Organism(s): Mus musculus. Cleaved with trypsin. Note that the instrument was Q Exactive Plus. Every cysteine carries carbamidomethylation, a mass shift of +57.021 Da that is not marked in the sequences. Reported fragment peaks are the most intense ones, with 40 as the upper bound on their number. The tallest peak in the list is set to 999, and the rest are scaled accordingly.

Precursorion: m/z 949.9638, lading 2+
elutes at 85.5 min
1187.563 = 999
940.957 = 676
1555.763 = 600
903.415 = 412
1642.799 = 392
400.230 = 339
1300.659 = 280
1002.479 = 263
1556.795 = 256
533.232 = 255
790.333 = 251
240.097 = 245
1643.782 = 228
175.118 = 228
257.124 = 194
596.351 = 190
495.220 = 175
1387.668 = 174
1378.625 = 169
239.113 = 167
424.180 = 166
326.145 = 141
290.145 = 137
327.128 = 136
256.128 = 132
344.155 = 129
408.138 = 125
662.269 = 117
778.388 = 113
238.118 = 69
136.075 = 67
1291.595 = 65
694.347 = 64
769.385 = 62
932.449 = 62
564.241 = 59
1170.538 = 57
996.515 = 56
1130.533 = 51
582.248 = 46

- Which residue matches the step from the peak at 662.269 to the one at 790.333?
  The difference is 128.064, which corresponds to glutamine (Q), residue mass 128.059.

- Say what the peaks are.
  175.118 is y1, 290.145 is y2, 533.232 is y5, 662.269 is y6, 790.333 is y7, 903.415 is y8, 1002.479 is y9, 1130.533 is y10, 1187.563 is y11, 1300.659 is y12, 1387.668 is y13, 694.347 is y13++, 1555.763 is y15, 778.388 is y15++, 1642.799 is y16, 257.124 is b2, 344.155 is b3, 769.385 is b8, 996.515 is b10, 1170.538 is y11-NH3, 239.113 is b2-H2O, 240.097 is b2-NH3, 326.145 is b3-H2O, 327.128 is b3-NH3, 424.180 is b4-NH3, 495.220 is b5-NH3, 582.248 is b6-NH3, 940.957 is precursor-H2O++, 238.118 is internal SPA-H2O, 256.128 is internal SPA

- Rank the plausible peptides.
  - QQSPASIGQVIQEGGEDR | 0.99

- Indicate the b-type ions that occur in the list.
  b2, b3, b8 and b10.

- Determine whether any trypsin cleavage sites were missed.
  Count: 0.

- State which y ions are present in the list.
  y1, y2, y5, y6, y7, y8, y9, y10, y11, y12, y13, y15 and y16.